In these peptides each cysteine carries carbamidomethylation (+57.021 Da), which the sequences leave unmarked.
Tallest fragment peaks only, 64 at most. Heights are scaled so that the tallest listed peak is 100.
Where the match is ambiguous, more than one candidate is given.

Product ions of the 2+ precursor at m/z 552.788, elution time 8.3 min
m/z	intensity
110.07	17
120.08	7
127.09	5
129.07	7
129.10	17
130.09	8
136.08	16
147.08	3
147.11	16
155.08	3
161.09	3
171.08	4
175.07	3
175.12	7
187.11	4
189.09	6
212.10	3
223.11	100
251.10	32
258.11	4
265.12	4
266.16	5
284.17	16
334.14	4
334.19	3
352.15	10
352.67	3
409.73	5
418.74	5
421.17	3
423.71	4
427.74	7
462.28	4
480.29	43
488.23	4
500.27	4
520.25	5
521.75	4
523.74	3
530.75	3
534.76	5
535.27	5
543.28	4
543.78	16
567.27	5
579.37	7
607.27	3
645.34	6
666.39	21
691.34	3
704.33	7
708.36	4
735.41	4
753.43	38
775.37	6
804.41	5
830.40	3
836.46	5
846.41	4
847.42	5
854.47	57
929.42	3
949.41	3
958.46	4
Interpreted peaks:
147.11	y1 +K
284.17	y2 +H
480.29	y4 +PV
579.37	y5 +V
666.39	y6 +S
753.43	y7 +S
854.47	y8 +T
427.74	y8++
251.10	b2 +SY
352.15	b3 +T
958.46	b9
129.10	y1-H2O
130.09	y1-NH3
266.16	y2-H2O
462.28	y4-H2O
735.41	y7-H2O
836.46	y8-H2O
418.74	y8-H2O++
500.27	y9-H2O++
334.14	b3-H2O
421.17	b4-H2O
607.27	b6-H2O
704.33	b7-H2O
223.11	a2
147.08	internal SS-CO
161.09	internal TS-CO
171.08	internal TS-H2O
175.07	internal SS
187.11	internal SV
189.09	internal TS
265.12	internal YT
334.19	internal PVH
110.07	immonium H
136.08	immonium Y
Leading candidate: SYTSSVPVHK [very strong, 99%]
Formula: C49H77N13O16 | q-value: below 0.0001 | Taxon: Scophthalmus maximus | Observed mass: 1103.561 Da | Residues whose order the peaks leave open: S1-Y2, P7-V8

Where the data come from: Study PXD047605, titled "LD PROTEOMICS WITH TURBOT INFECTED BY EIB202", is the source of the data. The analysed material came from Scophthalmus maximus. Sample details: material: liver lipid droplets; time: 48 hours post-injection; treatment: PBS injection (control). Cleaved with trypsin. Data were collected with HCD fragmentation on Q Exactive HF.